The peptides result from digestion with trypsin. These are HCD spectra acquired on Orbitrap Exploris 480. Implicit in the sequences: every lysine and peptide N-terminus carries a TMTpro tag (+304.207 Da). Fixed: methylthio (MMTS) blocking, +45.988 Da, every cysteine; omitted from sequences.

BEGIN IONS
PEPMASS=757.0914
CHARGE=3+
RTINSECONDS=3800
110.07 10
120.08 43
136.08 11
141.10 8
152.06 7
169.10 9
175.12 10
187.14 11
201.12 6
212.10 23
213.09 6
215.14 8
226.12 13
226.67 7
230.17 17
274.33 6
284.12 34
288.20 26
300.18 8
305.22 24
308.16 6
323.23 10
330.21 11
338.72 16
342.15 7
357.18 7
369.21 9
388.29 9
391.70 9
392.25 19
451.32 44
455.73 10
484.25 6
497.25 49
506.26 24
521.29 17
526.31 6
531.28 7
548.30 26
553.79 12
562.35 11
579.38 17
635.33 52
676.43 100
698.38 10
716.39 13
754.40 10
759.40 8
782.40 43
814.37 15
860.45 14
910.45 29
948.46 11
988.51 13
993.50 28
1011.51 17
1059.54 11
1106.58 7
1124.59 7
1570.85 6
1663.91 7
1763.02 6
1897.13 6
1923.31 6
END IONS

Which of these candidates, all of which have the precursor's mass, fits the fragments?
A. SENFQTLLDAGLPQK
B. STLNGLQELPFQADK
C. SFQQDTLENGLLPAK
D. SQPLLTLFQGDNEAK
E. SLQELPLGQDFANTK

(A)
The b and y ion matches total 11 for A, 3 for B, 5 for C, 2 for D and 2 for E.

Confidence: confident, 99%
Explained peaks:
- 676.43: y3
- 635.33: b3
- 451.32: y1
- 120.08: Imm-F
- 782.40: b4
- 910.45: b5
- 993.50: b6-H2O
- 305.22: cleaved tag
- 392.25: b1
- 1011.51: b6
- 521.29: b2
- 579.38: y2
- 338.72: y3++
- 226.12: int. PQ
- 330.21: y3-NH3++
- 187.14: int. TL-CO
- 562.35: y2-NH3
- 754.40: a4
- 215.14: int. TL
- 1106.58: b7-H2O
- 1124.59: b7
- 357.18: int. LDAG